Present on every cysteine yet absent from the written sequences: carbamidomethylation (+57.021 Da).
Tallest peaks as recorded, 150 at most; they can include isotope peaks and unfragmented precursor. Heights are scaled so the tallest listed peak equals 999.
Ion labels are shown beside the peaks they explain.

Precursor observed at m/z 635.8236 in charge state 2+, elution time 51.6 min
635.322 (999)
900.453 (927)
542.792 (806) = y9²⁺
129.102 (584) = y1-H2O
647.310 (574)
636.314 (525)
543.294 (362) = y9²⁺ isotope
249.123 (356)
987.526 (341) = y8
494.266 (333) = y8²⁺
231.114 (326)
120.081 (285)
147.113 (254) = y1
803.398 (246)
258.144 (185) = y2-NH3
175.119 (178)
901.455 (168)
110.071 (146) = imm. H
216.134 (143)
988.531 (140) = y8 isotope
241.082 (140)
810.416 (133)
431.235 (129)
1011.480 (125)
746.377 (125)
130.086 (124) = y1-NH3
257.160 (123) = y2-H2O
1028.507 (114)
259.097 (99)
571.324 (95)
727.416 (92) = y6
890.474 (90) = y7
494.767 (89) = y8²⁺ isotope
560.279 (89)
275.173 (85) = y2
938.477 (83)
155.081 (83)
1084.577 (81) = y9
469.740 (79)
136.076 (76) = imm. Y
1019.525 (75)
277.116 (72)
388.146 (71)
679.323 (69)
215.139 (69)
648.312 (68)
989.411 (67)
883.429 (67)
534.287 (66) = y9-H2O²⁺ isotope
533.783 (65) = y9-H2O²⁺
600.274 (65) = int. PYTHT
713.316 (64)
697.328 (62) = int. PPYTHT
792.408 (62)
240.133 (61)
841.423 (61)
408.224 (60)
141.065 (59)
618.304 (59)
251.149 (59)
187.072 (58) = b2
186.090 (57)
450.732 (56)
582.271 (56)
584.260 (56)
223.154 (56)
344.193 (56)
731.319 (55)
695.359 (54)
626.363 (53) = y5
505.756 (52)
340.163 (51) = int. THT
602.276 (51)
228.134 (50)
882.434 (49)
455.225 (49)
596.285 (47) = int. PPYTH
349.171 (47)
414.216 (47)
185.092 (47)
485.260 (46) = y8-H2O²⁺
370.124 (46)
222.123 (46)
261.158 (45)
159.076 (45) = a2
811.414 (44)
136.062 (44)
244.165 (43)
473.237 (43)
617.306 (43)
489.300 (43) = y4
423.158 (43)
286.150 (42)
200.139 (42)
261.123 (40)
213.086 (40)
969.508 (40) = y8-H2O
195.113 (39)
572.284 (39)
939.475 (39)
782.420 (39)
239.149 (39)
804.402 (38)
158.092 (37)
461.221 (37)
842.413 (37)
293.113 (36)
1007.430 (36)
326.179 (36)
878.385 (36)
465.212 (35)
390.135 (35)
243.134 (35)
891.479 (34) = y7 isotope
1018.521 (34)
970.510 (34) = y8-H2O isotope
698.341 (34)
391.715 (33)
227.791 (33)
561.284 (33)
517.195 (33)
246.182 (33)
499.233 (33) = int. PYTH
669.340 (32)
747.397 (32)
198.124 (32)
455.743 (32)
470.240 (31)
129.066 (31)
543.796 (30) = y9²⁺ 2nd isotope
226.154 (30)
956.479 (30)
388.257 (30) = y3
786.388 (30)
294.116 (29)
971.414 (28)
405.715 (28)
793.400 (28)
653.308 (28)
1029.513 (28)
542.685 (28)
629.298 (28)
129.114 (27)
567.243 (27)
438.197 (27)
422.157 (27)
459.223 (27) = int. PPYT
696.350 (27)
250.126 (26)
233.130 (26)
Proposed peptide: ADPPYTHTIQK (very strong)
Modified residues: none
Theoretical neutral mass: 1269.6354 Da
Intensity explained: 32%
Backbone bonds with an ion: 9 of 10
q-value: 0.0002
Organism: Mus musculus
Order not fixed by the main ion series: A1-D2
Likely interfering peptide: EFEEESKQPGVSEQQR [z=3] - y1 175.119, b2 277.116, y3 431.235, y4 560.279, y5 647.310, y6 746.377, y7 803.398, y8 900.453, b8 1007.430, y9 1028.507

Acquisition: Sample origin: Mus musculus. Cleaved with trypsin. Mass spectrometer: Orbitrap Exploris 480. Fragmentation method: HCD.